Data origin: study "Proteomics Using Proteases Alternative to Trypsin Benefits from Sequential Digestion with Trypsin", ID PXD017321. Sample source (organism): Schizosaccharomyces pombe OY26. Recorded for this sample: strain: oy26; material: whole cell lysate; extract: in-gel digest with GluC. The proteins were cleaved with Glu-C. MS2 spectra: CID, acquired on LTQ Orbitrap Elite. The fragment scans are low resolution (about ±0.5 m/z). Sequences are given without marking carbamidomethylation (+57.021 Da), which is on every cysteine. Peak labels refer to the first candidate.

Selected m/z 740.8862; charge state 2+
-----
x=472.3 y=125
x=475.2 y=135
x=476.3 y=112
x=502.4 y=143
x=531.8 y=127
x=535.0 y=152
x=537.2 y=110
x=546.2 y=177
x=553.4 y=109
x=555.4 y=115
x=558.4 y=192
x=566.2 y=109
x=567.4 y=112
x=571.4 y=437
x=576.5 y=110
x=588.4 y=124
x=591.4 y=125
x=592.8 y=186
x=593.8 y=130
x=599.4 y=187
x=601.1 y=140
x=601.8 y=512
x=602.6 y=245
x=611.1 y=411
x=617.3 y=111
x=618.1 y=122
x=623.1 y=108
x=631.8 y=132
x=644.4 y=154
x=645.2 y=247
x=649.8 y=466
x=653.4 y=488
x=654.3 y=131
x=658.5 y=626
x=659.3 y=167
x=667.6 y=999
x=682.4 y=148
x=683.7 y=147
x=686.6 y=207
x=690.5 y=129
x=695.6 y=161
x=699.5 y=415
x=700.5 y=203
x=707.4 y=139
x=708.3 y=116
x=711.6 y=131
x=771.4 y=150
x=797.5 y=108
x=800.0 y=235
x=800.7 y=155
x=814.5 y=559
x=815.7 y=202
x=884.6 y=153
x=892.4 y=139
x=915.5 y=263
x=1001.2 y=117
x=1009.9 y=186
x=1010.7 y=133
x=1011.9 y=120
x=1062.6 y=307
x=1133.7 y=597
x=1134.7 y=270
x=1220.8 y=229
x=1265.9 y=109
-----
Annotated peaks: 566.2 y5 | 1265.9 y11 | 472.3 b4 | 571.4 b5 +V | 699.5 b6 +Q | 814.5 b7 +D | 915.5 b8 +T | 1062.6 b9 +F | 1133.7 b10 +A | 1220.8 b11 +S | 611.1 b11^2 | 553.4 b5-H2O | 682.4 b6-NH3 | 797.5 b7-NH3 | 667.6 y6 or b12^2 | 700.5 b6 isotope | 815.7 b7 isotope | 1134.7 b10 isotope
Possible sequences: {"SKKQVQDTFASIE": 0.99}
Elemental formula: C64H105N17O23; Calculated mass: 1479.7569 Da; Precursor error: +0.6 ppm; Share of listed intensity explained: 40%; Bond coverage: 9 of 12; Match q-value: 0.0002; Taxon: Schizosaccharomyces pombe; Measured neutral mass: 1479.758 Da; Residues whose order the peaks leave open: S1-K2, K3-Q4, I12-E13